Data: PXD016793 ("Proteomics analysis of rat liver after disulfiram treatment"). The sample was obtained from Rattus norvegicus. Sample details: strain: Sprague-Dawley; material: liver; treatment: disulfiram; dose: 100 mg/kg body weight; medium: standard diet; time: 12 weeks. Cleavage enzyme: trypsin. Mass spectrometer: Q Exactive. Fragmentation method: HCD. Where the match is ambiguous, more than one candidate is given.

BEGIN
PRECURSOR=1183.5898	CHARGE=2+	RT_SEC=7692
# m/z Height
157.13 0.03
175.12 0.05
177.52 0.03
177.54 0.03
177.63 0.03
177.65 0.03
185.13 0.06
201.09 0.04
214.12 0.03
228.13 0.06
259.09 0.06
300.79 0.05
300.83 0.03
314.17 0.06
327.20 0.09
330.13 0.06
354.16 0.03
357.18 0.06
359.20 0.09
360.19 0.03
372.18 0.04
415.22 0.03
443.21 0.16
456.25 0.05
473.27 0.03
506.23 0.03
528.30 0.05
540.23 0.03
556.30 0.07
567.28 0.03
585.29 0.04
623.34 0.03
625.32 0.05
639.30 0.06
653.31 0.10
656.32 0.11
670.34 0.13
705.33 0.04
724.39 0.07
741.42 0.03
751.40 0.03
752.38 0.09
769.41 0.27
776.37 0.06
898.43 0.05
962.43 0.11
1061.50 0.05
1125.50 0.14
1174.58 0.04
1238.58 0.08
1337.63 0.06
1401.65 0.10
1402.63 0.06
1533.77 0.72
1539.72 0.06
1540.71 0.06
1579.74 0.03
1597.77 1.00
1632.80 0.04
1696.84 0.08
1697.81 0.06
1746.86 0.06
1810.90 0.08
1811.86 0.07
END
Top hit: LAEELNVPVYLYGEAAQM(ox)PSR, very strong, 99%
Monoisotopic mass: 2365.1624 Da
Mass error: +1.1 ppm
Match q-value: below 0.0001
Observed mass: 2365.165 Da
Order not shown by the fragments: L1-A2, P8-V9, G13-E14, A16-Q17, P19-S20
Peaks accounted for:
157.13 → a(2)
175.12 → y(1)
185.13 → b(2)
201.09 → internal-AE
214.12 → internal-NV
228.13 → internal-LN
259.09 → internal-EE
314.17 → b(3)
327.20 → internal-LNV
330.13 → internal-AEE
357.18 → internal-ELN
359.20 → y(3)
360.19 → internal-PVY
415.22 → a(4)
443.21 → b(4)
456.25 → internal-ELNV
473.27 → internal-PVYL
506.23 → y(4)
528.30 → a(5)
556.30 → b(5)
653.31 → b(6)-NH3
670.34 → b(6)
705.33 → y(6)
741.42 → a(7)
751.40 → b(7)-H2O
752.38 → b(7)-NH3
769.41 → b(7)
776.37 → y(7)
962.43 → y(9)
1061.50 → y(10)-CH4SO
1125.50 → y(10)
1174.58 → prec-H2O++
1238.58 → y(11)
1401.65 → y(12)
1533.77 → y(14)-CH4SO
1597.77 → y(14)
1696.84 → y(15)